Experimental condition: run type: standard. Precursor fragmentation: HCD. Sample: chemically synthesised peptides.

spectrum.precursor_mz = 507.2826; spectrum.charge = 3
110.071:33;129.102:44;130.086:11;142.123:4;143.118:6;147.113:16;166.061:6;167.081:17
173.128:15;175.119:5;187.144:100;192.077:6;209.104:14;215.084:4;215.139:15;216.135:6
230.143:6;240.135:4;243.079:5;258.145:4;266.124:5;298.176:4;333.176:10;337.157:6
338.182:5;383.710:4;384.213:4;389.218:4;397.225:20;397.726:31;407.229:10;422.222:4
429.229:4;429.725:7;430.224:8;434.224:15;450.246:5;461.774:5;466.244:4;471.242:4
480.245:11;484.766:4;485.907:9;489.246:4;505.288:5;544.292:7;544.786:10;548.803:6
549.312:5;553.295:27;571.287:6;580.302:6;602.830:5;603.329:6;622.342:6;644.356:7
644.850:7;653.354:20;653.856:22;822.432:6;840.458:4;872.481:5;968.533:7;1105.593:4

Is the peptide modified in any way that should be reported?
The answer is no.

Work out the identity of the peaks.
* 110.07 = imm. H
* 129.10 = y1-H2O
* 130.09 = y1-NH3
* 147.11 = y1
* 187.14 = a2
* 209.10 = y4-NH3++
* 215.14 = b2
* 258.15 = y2-H2O
* 266.12 = internal HQ
* 298.18 = b3-H2O
* 333.18 = y3
* 338.18 = internal TVH
* 434.22 = y4
* 484.77 = y8++
* 544.29 = y9-H2O++
* 544.79 = y9-NH3++
* 553.30 = y9++
* 571.29 = y5
* 602.83 = y10++
* 603.33 = y10++ 13C
* 653.35 = y11++
* 653.86 = y11++ 13C
* 968.53 = y8
* 1105.59 = y9

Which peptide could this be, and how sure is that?
TLTVHQRIHTGEK
Certainty: confident, 99%